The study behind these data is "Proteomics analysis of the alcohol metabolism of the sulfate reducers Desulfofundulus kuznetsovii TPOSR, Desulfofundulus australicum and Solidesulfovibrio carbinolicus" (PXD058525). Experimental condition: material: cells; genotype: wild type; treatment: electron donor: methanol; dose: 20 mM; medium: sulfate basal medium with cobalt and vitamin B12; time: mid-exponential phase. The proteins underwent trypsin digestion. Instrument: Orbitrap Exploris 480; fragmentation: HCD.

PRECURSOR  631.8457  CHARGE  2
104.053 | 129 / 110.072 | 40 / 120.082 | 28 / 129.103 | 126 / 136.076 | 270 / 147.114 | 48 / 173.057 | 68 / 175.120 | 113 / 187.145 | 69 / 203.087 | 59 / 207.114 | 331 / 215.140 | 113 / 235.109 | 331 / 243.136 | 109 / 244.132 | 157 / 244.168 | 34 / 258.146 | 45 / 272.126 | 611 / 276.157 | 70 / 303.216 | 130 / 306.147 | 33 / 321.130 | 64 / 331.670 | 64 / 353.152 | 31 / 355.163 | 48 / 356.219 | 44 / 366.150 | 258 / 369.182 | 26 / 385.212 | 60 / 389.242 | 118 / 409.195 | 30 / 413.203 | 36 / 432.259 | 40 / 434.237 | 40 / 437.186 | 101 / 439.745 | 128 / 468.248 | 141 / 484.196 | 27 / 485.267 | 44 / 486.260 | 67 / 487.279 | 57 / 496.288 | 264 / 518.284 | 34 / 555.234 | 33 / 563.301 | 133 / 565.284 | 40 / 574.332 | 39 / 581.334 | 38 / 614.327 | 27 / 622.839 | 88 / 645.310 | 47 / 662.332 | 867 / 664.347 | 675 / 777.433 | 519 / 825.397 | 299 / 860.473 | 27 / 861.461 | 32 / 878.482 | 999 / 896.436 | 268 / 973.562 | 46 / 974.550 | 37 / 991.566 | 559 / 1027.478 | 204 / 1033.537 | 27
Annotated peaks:
- 175.120: y1 +R
- 303.216: y2 +K
- 432.259: y3 +E
- 563.301: y4 +M
- 664.347: y5 +T
- 777.433: y6 +I
- 878.482: y7 +T
- 439.745: y7^2+
- 991.566: y8 +L
- 496.288: y8^2+
- 574.332: y10^2+ +GV
- 173.057: b2 +N(deam)G
- 272.126: b3 +V
- 385.212: b4 +L
- 486.260: b5 +T
- 860.473: y7-18
- 861.461: y7-17
- 973.562: y8-18
- 487.279: y8-18^2+
- 468.248: b5-18
- 581.334: b6-18
- 244.132: a3
- 622.839: precursor-18^2+
- 187.145: internal LT-28
- 215.140: internal LT
- 258.146: internal EK
- 104.053: imm M
Call: N(deam)GVLTITMEKR
Certainty: 0.99
Formula: C53H95N15O18S; Calculated monoisotopic mass: 1261.6700 Da; Share of listed intensity explained: 55%; Bonds covered: 10 of 10; Measured neutral mass: 1261.677 Da